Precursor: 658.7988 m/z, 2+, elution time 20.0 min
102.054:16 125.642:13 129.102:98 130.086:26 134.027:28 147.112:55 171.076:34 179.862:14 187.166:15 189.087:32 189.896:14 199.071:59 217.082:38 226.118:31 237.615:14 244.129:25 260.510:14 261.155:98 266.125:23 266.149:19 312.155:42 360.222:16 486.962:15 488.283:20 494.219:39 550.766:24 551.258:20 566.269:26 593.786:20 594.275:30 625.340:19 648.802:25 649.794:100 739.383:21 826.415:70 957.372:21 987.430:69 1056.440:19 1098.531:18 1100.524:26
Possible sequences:
1. ESLC(+57.02)SN(+0.98)HQVNK (confidence 65%)
Fragment ions: 649.794 is prec-H2O++ | 261.155 is y2 | 129.102 is y1-H2O | 987.430 is y8 | 199.071 is b2-H2O | 147.112 is y1 | 312.155 is b3-H2O | 494.219 is y8++ | 217.082 is b2 | 189.087 is a2 | 594.275 is y10++ | 130.086 is y1-NH3 | 1100.524 is y9 | 244.129 is y2-NH3 | 550.766 is y9++ | 266.125 is internal-HQ | 957.372 is b8 | 488.283 is y4 | 625.340 is y5 | 1056.440 is b9 | 360.222 is y3 | 102.054 is a1

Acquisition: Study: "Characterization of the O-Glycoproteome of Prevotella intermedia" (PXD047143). organism=Prevotella intermedia ATCC 25611 = DSM 20706. Sample conditions: strain: ATCC 25611. Cleaved with trypsin. Measurements were performed with Orbitrap Fusion Lumos as the instrument.